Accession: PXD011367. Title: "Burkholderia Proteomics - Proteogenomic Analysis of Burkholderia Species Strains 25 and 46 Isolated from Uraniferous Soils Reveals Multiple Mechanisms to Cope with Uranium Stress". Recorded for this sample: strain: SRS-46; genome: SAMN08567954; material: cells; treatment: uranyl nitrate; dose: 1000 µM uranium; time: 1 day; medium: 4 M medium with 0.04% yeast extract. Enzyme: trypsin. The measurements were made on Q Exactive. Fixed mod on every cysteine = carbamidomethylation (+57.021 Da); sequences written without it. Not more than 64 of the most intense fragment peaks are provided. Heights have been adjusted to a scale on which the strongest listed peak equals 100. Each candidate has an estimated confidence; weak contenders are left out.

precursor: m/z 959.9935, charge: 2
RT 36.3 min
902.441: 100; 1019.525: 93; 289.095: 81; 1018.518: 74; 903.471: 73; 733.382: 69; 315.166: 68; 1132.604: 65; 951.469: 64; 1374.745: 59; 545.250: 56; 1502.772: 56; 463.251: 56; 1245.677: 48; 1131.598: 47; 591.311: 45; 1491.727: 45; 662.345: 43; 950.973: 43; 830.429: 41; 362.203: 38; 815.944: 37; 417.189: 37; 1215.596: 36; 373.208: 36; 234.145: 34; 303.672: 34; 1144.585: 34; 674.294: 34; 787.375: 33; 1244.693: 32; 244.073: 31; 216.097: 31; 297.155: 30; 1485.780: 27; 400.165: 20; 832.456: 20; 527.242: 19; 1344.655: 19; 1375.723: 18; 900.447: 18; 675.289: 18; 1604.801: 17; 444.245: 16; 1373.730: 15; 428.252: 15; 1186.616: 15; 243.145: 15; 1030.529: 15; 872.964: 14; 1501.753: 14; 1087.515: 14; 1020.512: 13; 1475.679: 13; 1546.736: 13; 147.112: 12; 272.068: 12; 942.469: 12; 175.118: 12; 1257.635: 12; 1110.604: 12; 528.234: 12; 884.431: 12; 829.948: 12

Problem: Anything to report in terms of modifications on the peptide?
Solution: No, none.

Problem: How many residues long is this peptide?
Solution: Length: 17 residues.

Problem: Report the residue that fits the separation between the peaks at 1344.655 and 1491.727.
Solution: The separation is 147.072, consistent with phenylalanine (F) at residue mass 147.068.

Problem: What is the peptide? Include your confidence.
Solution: NTVIFEANKPMLSSPDR
Confidence: secure, 99%

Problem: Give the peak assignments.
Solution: 175.118 -> y1, 216.097 -> b2, 297.155 -> b3-H2O, 315.166 -> b3, 428.252 -> b4, 787.375 -> y7-H2O, 884.431 -> y8-H2O, 902.441 -> y8, 950.973 -> parent-H2O++, 951.469 -> parent-NH3++, 1030.529 -> y9, 1144.585 -> y10, 1215.596 -> y11, 1344.655 -> y12, 1491.727 -> y13, 1604.801 -> y14